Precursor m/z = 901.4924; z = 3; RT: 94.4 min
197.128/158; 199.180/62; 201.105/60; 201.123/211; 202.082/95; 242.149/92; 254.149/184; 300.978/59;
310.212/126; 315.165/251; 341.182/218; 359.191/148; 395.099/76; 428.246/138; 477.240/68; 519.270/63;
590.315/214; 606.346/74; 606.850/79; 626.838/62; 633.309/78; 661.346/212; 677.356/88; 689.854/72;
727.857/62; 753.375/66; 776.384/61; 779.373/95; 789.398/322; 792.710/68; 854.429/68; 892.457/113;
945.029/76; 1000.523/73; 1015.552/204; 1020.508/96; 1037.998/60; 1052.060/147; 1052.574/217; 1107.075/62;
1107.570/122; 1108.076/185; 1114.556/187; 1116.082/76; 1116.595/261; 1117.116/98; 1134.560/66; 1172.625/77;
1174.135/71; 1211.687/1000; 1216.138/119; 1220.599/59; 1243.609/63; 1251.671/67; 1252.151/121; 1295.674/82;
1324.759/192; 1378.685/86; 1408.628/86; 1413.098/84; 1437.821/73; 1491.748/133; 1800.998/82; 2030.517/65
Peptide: ISASLQSQSPEHLLPVLIQAAQLCR (99%)
Calculated mass: 2701.4585 Da
Error: -1.2 ppm
Intensity explained: 60%
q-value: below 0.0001
Protein: Signal recognition particle subunit SRP72 (SRP72, O76094)
Position in protein: 326-350
Species: Homo sapiens
Measured neutral mass: 2701.455 Da
Order taken from the database: I1-S2, S7-H12, P15-V16, Q22-R25
Ion assignments: 197.128 is internal-PV, 201.123 is b2, 242.149 is internal-LQ, 254.149 is b3-18, 310.212 is internal-LPV, 341.182 is b4-18, 359.191 is b4, 477.240 is internal-PEHL, 519.270 is y4, 590.315 is y5, 606.346 is y11^2, 606.850 is y11^2 13C, 633.309 is b12^2, 661.346 is y6, 689.854 is b13^2, 789.398 is y7, 1015.552 is y9, 1052.060 is y19^2, 1107.075 is y20-18^2, 1107.570 is y20-17^2, 1108.076 is y20-17^2 13C, 1116.082 is y20^2, 1172.625 is y21^2, 1211.687 is y11, 1216.138 is y22^2, 1251.671 is y23^2, 1324.759 is y12, 1378.685 is b13, 1491.748 is b14, 1800.998 is b17

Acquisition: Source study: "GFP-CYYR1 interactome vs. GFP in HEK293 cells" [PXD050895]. Species: Homo sapiens. Recorded for this sample: strain: HEK293; material: cell lysate; extract: GFP-Trap affinity pull-down. Protease for the digest: trypsin. MS/MS on Q Exactive HF-X, fragmentation by HCD.